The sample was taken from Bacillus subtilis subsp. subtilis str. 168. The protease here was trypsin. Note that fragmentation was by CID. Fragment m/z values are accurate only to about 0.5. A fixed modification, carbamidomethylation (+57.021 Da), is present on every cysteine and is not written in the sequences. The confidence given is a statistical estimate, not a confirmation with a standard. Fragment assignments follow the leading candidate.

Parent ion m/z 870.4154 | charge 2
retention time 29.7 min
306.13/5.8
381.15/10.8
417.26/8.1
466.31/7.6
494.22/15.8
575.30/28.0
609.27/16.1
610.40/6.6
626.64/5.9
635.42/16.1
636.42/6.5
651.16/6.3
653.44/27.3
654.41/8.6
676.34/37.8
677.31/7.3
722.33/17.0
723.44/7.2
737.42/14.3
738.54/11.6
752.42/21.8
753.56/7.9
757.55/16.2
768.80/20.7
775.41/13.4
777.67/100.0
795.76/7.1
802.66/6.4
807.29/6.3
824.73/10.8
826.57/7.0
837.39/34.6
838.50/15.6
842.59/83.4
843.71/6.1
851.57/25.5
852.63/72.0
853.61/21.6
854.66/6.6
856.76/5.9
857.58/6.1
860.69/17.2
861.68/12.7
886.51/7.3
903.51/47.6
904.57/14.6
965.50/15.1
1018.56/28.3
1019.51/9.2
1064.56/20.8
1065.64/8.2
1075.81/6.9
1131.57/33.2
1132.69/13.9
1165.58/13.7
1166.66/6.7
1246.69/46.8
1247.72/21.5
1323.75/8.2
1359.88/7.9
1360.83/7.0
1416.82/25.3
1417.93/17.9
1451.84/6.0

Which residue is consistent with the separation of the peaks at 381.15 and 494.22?
Gap 113.07: leucine or isoleucine (L/I), residue mass 113.08.

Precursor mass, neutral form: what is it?
1738.816 Da, where the mass equals 2 times (m/z − 1.00728).

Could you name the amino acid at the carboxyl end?
Arginine, written R.

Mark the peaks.
417.26 (y5) | 575.30 (y7 +GT) | 676.34 (y8 +T) | 775.41 (y9 +V) | 903.51 (y10 +Q) | 1018.56 (y11 +D) | 1131.57 (y12 +L) | 1246.69 (y13 +D) | 1416.82 (y15 +GI) | 777.67 (y16++ +H) | 381.15 (b4) | 494.22 (b5 +I) | 609.27 (b6 +D) | 722.33 (b7 +L) | 837.39 (b8 +D) | 965.50 (b9 +Q) | 1064.56 (b10 +V) | 1165.58 (b11 +T) | 1323.75 (b13 +GT) | 1451.84 (b15 +GA) | 886.51 (y10-NH3) | 306.13 (b3-H2O) | 466.31 (a5) | 610.40 (b6 isotope) | 677.31 (y8 isotope) | 723.44 (b7 isotope) | 838.50 (b8 isotope) | 904.57 (y10 isotope) | 1019.51 (y11 isotope) | 1065.64 (b10 isotope) | 1132.69 (y12 isotope) | 1166.66 (b11 isotope) | 1247.72 (y13 isotope) | 1417.93 (y15 isotope)

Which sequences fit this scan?
GEHGIDLDQVTGTGAGGR, probability 99%

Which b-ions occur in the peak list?
b4, b5, b6, b7, b8, b9, b10, b11, b13 and b15.